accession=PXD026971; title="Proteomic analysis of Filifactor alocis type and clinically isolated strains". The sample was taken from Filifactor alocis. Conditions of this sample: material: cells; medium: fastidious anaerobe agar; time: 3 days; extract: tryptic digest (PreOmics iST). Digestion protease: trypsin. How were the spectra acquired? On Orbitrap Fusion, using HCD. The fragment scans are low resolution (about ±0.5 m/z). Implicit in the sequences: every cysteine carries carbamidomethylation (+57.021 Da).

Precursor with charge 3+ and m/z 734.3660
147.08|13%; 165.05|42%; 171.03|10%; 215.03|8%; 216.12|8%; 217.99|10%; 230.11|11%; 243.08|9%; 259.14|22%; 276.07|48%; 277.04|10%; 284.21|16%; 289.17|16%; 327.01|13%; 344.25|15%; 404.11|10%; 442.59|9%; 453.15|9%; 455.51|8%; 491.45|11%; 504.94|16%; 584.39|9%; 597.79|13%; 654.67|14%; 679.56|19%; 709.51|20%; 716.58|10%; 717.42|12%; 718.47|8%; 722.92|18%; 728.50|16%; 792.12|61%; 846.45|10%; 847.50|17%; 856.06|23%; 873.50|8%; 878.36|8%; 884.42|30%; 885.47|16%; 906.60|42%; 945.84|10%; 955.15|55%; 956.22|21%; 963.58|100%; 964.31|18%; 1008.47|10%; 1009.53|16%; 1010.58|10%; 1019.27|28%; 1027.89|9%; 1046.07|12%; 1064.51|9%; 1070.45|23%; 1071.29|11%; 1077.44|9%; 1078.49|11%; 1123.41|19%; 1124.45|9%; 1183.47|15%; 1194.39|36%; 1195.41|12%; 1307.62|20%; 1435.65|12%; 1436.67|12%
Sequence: FQNTQFQLADMFARVDAAK (secure)
Formula: C98H149N27O29S | Matched intensity: 47% | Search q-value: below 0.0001 | Protein match: Acyl-CoA dehydrogenase, C-terminal domain protein (HMPREF0389_00744, D6GPX1) | Taxon: Filifactor alocis | Observed mass: 2200.076 Da
Identified fragments:
147.08,y1
217.99,y2
259.14,b2-17
276.07,b2
289.17,y3
404.11,y4
504.94,y9^2
709.51,y13-18^2
728.50,p-18^3
792.12,y14^2
856.06,y15^2
906.60,y16^2
963.58,y17^2
1008.47,y9
1027.89,b18^2 or y18^2
1078.49,b9
1123.41,y10
1124.45,y10 iso1
1194.39,y11
1195.41,y11 iso1
1307.62,y12
1435.65,y13
1436.67,y13 iso1